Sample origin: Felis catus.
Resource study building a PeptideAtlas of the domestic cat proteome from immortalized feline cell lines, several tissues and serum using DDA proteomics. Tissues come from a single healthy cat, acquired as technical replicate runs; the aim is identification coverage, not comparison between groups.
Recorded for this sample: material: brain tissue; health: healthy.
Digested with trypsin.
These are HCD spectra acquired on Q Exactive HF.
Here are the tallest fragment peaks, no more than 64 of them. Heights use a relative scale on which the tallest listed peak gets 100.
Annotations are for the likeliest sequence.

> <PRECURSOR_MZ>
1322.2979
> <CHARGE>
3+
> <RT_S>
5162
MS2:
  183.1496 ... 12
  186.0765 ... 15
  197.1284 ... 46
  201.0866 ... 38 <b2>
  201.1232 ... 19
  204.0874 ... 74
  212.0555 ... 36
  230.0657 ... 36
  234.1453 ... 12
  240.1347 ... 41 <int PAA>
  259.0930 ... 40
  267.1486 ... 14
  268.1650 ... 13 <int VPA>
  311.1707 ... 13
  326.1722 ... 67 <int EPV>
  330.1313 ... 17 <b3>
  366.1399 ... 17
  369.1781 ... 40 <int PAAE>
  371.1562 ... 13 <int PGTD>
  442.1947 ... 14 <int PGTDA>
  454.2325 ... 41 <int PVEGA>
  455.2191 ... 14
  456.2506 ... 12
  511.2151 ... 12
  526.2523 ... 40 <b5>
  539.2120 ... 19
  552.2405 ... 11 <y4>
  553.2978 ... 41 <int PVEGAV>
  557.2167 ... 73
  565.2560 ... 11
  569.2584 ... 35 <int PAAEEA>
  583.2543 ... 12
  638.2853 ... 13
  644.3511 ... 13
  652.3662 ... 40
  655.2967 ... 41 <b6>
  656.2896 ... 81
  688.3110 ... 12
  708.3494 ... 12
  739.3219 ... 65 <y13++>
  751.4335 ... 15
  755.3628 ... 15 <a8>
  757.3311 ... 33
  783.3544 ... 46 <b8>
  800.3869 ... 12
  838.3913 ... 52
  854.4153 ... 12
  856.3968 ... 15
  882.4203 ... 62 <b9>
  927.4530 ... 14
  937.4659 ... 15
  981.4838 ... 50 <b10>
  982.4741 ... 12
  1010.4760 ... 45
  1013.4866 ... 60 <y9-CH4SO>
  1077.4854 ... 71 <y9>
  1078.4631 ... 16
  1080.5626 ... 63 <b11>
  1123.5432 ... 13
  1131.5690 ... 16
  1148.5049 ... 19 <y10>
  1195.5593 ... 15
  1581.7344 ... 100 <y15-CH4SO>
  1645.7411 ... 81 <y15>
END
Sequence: AEEPVEGAVVVPGTDADVTVATLVPAAEEAPVEEAEM(ox)EK
Reliability: 90%
Modified residues: oxidation on M37
Formula: C170H274N40O66S
Monoisotopic mass: 3963.9035 Da
Explained intensity: 54%
Backbone bonds with an ion: 13 of 38
Species: Felis catus
Observed mass: 3963.872 Da
Residues whose order the peaks leave open: A1-E2, P4-V5, G7-A8, P12-V24, P25-A26, A27-E29, P31-A35, E36-K39